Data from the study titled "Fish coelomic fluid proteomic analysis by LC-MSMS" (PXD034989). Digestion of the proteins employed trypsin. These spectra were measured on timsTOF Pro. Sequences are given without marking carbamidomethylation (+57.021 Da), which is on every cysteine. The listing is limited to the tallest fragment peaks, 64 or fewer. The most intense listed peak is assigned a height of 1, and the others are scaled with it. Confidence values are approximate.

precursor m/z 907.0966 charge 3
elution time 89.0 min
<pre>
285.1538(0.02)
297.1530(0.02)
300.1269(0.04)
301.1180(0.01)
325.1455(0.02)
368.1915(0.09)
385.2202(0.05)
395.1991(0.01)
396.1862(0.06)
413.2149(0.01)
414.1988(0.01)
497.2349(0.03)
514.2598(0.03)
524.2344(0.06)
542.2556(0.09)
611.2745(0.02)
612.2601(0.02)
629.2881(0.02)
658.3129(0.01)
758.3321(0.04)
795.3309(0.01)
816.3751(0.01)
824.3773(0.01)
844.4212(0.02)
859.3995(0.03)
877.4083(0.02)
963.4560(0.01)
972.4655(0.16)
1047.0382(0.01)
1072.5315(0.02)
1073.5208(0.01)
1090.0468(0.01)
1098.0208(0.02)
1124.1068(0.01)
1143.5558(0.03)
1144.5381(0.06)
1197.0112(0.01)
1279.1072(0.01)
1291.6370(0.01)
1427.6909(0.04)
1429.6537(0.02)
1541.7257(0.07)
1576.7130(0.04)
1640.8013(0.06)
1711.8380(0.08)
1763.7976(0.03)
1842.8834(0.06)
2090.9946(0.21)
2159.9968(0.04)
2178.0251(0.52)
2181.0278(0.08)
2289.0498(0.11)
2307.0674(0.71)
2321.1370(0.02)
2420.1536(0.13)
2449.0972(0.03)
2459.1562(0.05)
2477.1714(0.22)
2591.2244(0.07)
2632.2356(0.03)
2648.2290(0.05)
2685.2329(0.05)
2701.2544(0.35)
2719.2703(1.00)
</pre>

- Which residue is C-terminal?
  R, that is, arginine.

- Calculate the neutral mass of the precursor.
  2718.268 Da; that is (m/z − 1.00728) times 3.

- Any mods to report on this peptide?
  The answer is no.

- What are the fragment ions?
  844.4212: y7, 1072.5315: y9, 1143.5558: y10, 1427.6909: y12, 1541.7257: y13, 1640.8013: y14, 1711.8380: y15, 1842.8834: y16, 972.4655: y17 2+, 2178.0251: y19, 2307.0674: y20, 2420.1536: y21, 2477.1714: y22, 2591.2244: y23, 2648.2290: y24, 300.1269: b4, 413.2149: b5, 542.2556: b6, 629.2881: b7, 877.4083: b9, 1429.6537: b14, 1576.7130: b15, 824.3773: b16 2+, 414.1988: y7-NH3 2+, 963.4560: y17-H2O 2+, 2159.9968: y19-H2O, 2289.0498: y20-H2O, 2459.1562: y22-H2O, 395.1991: b5-H2O, 396.1862: b5-NH3, 611.2745: b7-H2O, 612.2601: b7-NH3, 758.3321: b8-H2O, 859.3995: b9-H2O, 385.2202: a5, 514.2598: a6, 2719.2703: precursor, 285.1538: NGL internal

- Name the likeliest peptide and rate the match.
  AGNGLESFTMAVNHFADLTNEEVPR
Confidence: 0.99
Could also be: none

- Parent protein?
  Cystein proteinase inhibitor protein salarin (A0A8C7UKT1, Oncorhynchus mykiss), residues 72 to 96; number of other genes with the same peptide: 1.

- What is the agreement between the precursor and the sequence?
  That is an error of -1.0 ppm, since the calculated m/z is 907.0975.

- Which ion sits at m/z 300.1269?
  At m/z 300.1269: b4, corresponding to the first 4 residues (AGNG), charge 1+.

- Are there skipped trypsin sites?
  It has none.